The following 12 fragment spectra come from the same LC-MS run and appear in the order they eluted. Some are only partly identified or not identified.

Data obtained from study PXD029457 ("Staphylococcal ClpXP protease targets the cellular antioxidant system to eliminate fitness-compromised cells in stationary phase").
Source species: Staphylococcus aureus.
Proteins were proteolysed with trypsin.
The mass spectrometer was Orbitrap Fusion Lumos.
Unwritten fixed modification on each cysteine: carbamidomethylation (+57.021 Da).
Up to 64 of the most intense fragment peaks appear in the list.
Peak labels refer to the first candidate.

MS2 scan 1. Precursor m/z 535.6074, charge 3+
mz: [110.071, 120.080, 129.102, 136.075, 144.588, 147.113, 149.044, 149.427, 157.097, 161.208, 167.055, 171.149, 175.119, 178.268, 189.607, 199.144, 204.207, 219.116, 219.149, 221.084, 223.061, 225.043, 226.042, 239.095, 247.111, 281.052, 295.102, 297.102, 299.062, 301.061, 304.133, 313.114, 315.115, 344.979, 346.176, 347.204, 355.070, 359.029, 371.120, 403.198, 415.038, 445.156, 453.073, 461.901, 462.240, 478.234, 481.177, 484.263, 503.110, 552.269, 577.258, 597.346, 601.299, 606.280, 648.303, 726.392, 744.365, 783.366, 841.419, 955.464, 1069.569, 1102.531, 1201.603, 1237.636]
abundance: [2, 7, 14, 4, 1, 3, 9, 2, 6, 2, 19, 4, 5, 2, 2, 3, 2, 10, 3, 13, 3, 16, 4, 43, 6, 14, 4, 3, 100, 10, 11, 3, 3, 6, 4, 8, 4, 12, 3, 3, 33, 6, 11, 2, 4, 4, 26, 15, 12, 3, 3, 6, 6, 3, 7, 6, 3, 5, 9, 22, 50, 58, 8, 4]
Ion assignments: 110.071 immonium H, 120.080 immonium F, 129.102 a2, 157.097 b2, 175.119 y1, 304.133 b3, 347.204 y3, 403.198 b4, 478.234 y8(2+), 484.263 y4, 597.346 y5, 601.299 y10(2+), 726.392 y6, 841.419 y7, 955.464 y8, 1102.531 y9, 1201.603 y10
Best hit: GVM[+15.9949]VVFNDEIHTAR isolated at M+1
Estimated confidence: fairly confident
Lower-ranked matches: none

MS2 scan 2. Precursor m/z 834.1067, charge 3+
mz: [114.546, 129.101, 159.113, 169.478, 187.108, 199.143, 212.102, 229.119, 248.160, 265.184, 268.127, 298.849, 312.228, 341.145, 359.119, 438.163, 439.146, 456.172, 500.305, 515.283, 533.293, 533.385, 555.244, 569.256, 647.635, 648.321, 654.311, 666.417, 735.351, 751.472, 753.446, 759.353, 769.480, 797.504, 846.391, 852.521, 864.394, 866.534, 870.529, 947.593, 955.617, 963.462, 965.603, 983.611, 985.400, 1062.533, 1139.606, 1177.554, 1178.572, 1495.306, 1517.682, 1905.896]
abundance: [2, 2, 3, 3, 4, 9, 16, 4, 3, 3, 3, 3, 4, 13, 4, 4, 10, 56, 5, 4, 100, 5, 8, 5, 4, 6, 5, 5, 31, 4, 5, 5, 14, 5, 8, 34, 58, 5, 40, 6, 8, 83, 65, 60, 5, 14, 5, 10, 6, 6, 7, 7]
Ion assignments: 129.101 y1-18, 159.113 a2, 187.108 b2, 199.143 internal VV, 212.102 internal PN, 229.119 internal VE, 248.160 y2, 312.228 internal IK[+70.0419], 341.145 internal PNE, 359.119 internal NED, 456.172 internal PNED, 500.305 b5, 515.283 y5-18, 533.293 y5, 555.244 internal PNEDV, 648.321 y6, 654.311 internal PNEDVV, 735.351 y7, 751.472 b7-18, 759.353 y14(2+), 769.480 b7, 852.521 b8-18, 864.394 y8, 870.529 b8, 955.617 a9, 963.462 y9, 965.603 b9-18, 983.611 b9, 1062.533 y10, 1177.554 y11, 1517.682 y14
Best hit: VSLSIK[+70.0419]ATLPNEDVVESDPSTTK
Estimated confidence: leaning
Lower-ranked matches: none

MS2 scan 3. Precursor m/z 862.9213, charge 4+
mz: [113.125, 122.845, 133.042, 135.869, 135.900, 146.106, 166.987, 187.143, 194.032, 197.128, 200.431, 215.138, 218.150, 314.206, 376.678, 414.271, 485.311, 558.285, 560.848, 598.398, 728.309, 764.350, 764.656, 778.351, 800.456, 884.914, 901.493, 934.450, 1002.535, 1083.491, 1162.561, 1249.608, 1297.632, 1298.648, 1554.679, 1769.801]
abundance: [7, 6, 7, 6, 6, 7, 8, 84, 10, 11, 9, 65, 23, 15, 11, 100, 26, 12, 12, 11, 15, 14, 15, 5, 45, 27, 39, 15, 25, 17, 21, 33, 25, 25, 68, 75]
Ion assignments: 133.042 immonium C(cam), 187.143 a2, 197.128 b2-18, 215.138 b2, 218.150 y2, 314.206 b3, 414.271 y4, 485.311 y5, 558.285 b5-17, 598.398 y6, 800.456 y8, 884.914 b16-18(2+), 901.493 y9, 934.450 b17-18(2+), 1002.535 y10, 1162.561 y11, 1249.608 y12, 1297.632 b11, 1769.801 b16-17
Best hit: TIVFNTNHQELDGSETVVSGASCTTN[+0.9840]SLAPVAK
Estimated confidence: fairly confident
Lower-ranked matches: none

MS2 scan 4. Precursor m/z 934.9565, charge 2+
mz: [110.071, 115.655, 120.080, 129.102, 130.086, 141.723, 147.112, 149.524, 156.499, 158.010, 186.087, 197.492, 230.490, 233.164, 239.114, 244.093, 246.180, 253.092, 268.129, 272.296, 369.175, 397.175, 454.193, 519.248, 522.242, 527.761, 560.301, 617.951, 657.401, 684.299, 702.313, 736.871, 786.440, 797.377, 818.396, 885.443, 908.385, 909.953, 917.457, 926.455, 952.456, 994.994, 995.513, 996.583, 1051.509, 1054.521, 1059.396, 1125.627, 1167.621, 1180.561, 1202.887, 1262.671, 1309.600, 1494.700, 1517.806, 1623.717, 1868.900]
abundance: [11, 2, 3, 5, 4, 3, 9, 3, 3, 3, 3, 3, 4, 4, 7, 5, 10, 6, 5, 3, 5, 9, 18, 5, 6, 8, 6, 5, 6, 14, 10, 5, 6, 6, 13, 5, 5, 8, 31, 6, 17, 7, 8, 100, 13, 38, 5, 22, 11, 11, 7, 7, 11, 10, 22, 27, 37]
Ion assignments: 110.071 immonium H, 120.080 immonium F, 129.102 y1-18, 130.086 y1-17, 147.112 y1, 186.087 internal GQ, 244.093 internal GEG, 246.180 y2, 268.129 b3, 369.175 a4, 397.175 b4, 454.193 b5, 519.248 y9-17(2+), 527.761 y9(2+), 560.301 y5, 684.299 b7-18, 702.313 b7, 736.871 y13(2+), 797.377 b8-18, 818.396 y7, 917.457 y8, 926.455 parent-17(2+), 952.456 b9, 1051.509 b10, 1054.521 y9, 1167.621 y10, 1180.561 b11, 1309.600 b12, 1494.700 b14, 1623.717 b15, 1868.900 parent
Best hit: LN[-17.0265]GEGFTLHVEEGQEVK
Estimated confidence: leaning
Lower-ranked matches: none

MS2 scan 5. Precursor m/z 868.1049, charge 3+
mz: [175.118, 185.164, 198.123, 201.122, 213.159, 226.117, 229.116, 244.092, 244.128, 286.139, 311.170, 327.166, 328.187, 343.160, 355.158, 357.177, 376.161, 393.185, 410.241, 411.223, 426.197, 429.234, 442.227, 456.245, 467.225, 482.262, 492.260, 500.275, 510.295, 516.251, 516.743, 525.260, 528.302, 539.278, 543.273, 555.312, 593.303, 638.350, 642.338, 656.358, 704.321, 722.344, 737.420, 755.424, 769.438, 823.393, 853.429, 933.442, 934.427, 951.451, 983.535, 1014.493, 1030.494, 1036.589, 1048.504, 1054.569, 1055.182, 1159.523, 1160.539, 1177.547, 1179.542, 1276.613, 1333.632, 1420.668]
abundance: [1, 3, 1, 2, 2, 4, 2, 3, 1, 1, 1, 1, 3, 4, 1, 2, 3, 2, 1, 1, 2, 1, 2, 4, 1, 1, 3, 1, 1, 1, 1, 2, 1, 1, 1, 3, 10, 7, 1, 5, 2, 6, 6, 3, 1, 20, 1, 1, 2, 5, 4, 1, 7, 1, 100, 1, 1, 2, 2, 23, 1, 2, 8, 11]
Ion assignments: 175.118 y1, 185.164 a2, 198.123 internal PQ-28, 201.122 internal VT, 213.159 b2, 226.117 internal PQ, 229.116 internal LD, 244.092 internal DGA, 244.128 internal SGV, 286.139 internal LDG, 327.166 internal PQT, 328.187 b3, 343.160 internal DGAV, 355.158 internal EPQ, 357.177 internal LDGA, 376.161 y2-17, 393.185 y2, 429.234 internal TVLD, 456.245 b5, 467.225 y7-18(2+), 492.260 y3, 555.312 b6, 593.303 y4, 638.350 b7-18, 656.358 b7, 722.344 y5, 737.420 b8-18, 755.424 b8, 823.393 y6, 933.442 y7-18, 934.427 y7-17, 951.451 y7, 983.535 b10, 1030.494 y8-18, 1048.504 y8, 1054.569 b11, 1159.523 y9-18, 1177.547 y9, 1276.613 y10, 1333.632 y11, 1420.668 y12
Best hit: VLDGAVTVLDAQSGVEPQTETVW[+31.9898]R
Estimated confidence: fairly confident
Lower-ranked matches: none

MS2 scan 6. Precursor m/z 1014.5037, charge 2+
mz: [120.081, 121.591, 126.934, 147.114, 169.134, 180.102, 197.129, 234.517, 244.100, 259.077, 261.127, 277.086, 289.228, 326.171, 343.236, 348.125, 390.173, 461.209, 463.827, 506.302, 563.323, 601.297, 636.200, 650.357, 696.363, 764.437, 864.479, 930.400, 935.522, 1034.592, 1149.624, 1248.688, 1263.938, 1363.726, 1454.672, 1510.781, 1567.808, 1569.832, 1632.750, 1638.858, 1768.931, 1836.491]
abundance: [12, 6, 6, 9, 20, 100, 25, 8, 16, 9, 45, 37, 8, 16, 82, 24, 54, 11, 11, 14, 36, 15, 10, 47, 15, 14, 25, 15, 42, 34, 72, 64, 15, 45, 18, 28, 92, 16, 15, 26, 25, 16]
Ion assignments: 120.081 immonium F, 147.114 y1, 197.129 b2-64, 259.077 internal M[+15.9949]E-18, 261.127 b2, 277.086 internal M[+15.9949]E, 326.171 b3-64, 343.236 y3, 348.125 internal M[+15.9949]EA, 390.173 b3, 461.209 b4, 506.302 y4, 563.323 y5, 601.297 b6-64, 650.357 y6, 864.479 y8, 935.522 y9, 1034.592 y10, 1149.624 y11, 1248.688 y12, 1363.726 y13, 1510.781 y14, 1567.808 y15, 1638.858 y16
Best hit: LM[+15.9949]EAGFDVDVATLSGYPVK
Estimated confidence: confident
Lower-ranked matches: none

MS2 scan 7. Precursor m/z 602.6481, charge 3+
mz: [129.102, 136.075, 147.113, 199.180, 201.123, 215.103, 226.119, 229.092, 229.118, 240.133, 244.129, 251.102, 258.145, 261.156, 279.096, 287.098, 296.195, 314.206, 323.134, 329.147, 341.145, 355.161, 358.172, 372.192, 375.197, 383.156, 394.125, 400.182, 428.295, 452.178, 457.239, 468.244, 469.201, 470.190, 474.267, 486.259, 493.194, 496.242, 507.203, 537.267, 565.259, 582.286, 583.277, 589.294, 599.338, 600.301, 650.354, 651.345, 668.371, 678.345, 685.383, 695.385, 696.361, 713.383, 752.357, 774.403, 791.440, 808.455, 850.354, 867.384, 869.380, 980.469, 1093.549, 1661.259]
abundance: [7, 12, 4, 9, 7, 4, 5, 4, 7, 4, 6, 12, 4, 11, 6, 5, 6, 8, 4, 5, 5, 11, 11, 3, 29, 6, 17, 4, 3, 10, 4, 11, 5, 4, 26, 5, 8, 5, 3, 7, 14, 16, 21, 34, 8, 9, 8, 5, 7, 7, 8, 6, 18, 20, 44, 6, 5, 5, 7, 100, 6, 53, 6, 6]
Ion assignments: 129.102 y1-18, 136.075 immonium Y, 147.113 y1, 201.123 a2, 215.103 internal DV, 229.092 internal NN, 229.118 b2, 240.133 internal GIS-18, 244.129 y2-17, 251.102 internal DY-28, 258.145 internal GIS, 261.156 y2, 279.096 internal DY, 287.098 internal N[+0.9840]NG, 296.195 internal ISL-18, 314.206 internal ISL, 329.147 internal DVN, 358.172 y3-17, 375.197 y3, 383.156 b4-17, 394.125 internal DYD, 400.182 b4, 457.239 y4-17, 474.267 y4, 493.194 internal DYDV, 496.242 b5-17, 582.286 b6-18, 583.277 b6-17, 589.294 y5, 600.301 b6, 696.361 b7-17, 713.383 b7, 752.357 y6, 808.455 b8-18, 850.354 y7-17, 867.384 y7, 980.469 y8, 1093.549 y9
Best hit: IN[+0.9840]NGISLLIDYDVNNK
Estimated confidence: fairly confident
Lower-ranked matches: none

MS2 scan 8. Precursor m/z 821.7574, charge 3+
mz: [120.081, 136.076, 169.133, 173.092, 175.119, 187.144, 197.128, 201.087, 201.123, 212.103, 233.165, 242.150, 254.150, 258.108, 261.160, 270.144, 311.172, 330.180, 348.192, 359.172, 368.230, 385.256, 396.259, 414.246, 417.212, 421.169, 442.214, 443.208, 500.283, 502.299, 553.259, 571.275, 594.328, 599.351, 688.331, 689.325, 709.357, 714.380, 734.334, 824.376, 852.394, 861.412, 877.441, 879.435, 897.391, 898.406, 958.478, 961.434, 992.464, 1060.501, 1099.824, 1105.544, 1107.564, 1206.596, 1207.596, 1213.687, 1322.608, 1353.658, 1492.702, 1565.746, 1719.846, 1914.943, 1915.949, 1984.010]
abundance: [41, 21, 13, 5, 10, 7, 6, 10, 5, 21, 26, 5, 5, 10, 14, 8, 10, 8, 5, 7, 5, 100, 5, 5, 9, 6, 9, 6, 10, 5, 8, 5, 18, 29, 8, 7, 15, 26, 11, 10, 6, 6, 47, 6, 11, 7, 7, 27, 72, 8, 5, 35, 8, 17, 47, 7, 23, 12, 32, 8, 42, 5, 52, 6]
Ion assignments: 120.081 immonium F, 136.076 immonium Y, 233.165 a2, 254.150 internal PVG, 261.160 b2, 311.172 internal PVGG, 330.180 b3-18, 348.192 b3, 417.212 b4-18, 594.328 y5, 709.357 y6, 824.376 y7, 958.478 y18(2+), 961.434 y8, 1060.501 y9, 1322.608 y11, 1492.702 y13, 1719.846 y16, 1915.949 y18
Best hit: FLSSLPVGGLGLDFVHDN[+0.9840]GYNLK
Estimated confidence: tentative
Lower-ranked matches: FLSSLPVGGIGLDFVHDN[+0.9840]GYNLK (tentative)

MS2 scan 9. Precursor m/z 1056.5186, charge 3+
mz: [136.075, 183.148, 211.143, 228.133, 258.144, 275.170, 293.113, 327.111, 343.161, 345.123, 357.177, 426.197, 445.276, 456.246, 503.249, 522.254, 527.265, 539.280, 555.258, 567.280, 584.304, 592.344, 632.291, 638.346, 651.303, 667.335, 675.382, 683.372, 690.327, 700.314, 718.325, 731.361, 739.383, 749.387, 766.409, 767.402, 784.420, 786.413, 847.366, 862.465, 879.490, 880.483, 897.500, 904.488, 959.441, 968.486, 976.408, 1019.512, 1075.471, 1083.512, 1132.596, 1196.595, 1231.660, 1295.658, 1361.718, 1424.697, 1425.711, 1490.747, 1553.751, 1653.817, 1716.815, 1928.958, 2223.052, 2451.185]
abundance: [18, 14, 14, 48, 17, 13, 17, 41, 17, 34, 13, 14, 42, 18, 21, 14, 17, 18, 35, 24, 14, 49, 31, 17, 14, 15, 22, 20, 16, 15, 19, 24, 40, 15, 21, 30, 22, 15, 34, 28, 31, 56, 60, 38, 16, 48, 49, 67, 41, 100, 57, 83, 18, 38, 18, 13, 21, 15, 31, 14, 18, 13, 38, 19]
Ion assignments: 136.075 immonium Y, 183.148 internal LP-28, 211.143 internal LP, 228.133 b2, 258.144 y2-17, 275.170 y2, 293.113 internal YE, 327.111 internal PSC-18, 343.161 internal LDN, 345.123 internal PSC, 357.177 internal QLD, 445.276 y4, 456.246 b4, 503.249 internal PLYE, 555.258 internal PSCPL, 592.344 y5, 632.291 internal PLYEE, 675.382 y6-64, 683.372 b6, 718.325 internal PSCPLY, 731.361 internal PLYEEV, 739.383 y6, 766.409 b7-18, 784.420 b7, 879.490 b8-18, 880.483 b8-17, 897.500 b8, 904.488 y8-64, 968.486 y8, 1019.512 y9-64, 1083.512 y9, 1132.596 y10-64, 1196.595 y10, 1231.660 y11-64, 1295.658 y11, 1424.697 y12, 1425.711 y12 13C, 1553.751 y13, 1716.815 y14
Best hit: VQLDNLTLPSCPLYEEVLDTQM[+15.9949]FGLQK
Estimated confidence: fairly confident
Lower-ranked matches: none

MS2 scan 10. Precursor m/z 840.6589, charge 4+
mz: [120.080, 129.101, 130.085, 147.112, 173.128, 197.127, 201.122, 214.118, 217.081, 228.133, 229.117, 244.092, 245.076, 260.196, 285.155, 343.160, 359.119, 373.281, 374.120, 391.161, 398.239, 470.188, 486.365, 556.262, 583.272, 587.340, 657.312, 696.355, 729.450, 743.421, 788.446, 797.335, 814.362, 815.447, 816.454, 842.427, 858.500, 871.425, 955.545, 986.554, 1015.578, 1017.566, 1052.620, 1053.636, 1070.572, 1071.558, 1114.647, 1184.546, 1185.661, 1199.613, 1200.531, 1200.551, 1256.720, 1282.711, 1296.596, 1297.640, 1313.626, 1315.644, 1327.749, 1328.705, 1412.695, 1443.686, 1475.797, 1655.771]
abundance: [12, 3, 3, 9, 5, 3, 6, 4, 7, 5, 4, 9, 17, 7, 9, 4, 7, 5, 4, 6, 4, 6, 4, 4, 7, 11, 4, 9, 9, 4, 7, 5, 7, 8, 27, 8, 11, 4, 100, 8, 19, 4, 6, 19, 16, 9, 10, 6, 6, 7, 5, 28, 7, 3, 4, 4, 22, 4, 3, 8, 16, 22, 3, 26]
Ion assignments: 120.080 immonium F, 129.101 y1-18, 130.085 y1-17, 147.112 y1, 201.122 internal LD-28, 214.118 internal VN, 217.081 a2, 228.133 internal NL, 229.117 internal LD, 244.092 internal EN, 245.076 b2, 260.196 y2, 343.160 internal NLD, 359.119 b3, 373.281 y3, 374.120 internal DEE, 391.161 internal NEF, 470.188 internal PENE, 486.365 y4, 583.272 internal PENEL, 657.312 b11(2+), 696.355 internal PENELL, 729.450 y6, 797.335 b7-17, 814.362 b7, 858.500 y7, 955.545 y8, 1070.572 y9, 1199.613 y10, 1200.531 b10, 1296.596 b11-17, 1313.626 b11, 1412.695 b12, 1443.686 y12, 1655.771 b14
Best hit: DENLDNLKEEIVNEFIDEEDPENELLIK isolated at M+1
Estimated confidence: confident
Lower-ranked matches: none

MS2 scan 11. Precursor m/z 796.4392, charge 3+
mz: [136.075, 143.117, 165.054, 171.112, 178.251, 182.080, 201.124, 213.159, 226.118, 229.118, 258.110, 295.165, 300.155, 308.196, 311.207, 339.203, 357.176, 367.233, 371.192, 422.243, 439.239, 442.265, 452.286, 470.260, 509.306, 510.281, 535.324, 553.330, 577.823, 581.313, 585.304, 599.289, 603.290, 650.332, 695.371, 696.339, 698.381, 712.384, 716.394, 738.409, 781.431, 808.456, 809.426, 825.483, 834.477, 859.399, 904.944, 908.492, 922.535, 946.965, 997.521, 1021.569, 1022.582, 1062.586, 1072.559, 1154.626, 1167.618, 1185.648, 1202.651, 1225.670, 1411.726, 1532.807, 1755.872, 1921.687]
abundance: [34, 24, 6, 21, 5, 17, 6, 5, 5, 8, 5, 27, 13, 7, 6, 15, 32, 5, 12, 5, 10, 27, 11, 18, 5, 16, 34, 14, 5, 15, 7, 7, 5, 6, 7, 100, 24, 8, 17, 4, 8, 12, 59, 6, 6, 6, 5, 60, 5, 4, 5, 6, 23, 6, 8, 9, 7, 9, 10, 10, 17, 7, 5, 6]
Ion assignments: 136.075 immonium Y, 143.117 a2, 171.112 b2, 182.080 y1, 226.118 internal PAG, 258.110 internal AAD, 295.165 y2, 300.155 b3, 308.196 internal PPL, 339.203 internal GIPA, 357.176 b4, 371.192 internal AADI, 439.239 internal PPLM, 442.265 a5, 452.286 internal PAGLL, 470.260 b5, 553.330 internal PAGLLT, 581.313 internal PPLMAA, 599.289 internal PLMAAD, 695.371 b8, 808.456 b9, 1022.582 b11, 1185.648 b12, 1202.651 y11
Best hit: AVEGIPAGLLTYPPLMAADIVLY
Estimated confidence: fairly confident
Lower-ranked matches: none

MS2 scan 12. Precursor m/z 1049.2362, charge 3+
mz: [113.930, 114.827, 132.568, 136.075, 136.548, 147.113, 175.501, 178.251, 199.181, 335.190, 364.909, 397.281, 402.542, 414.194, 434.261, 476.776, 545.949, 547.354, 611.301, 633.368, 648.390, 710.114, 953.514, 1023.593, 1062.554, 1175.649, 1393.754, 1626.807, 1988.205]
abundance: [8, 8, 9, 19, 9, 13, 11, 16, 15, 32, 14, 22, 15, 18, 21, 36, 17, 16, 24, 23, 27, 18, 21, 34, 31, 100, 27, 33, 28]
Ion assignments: 136.075 immonium Y, 147.113 y1, 199.181 a2, 335.190 y3, 397.281 b3, 434.261 y4, 476.776 b8(2+), 547.354 y5, 633.368 b11(2+), 648.390 y6, 1023.593 b9, 1062.554 y10, 1175.649 y11
Best hit: IIK[+42.0106]ENIQAALEYGAVDTVIDAIDTIVTSK
Estimated confidence: doubtful
Lower-ranked matches: none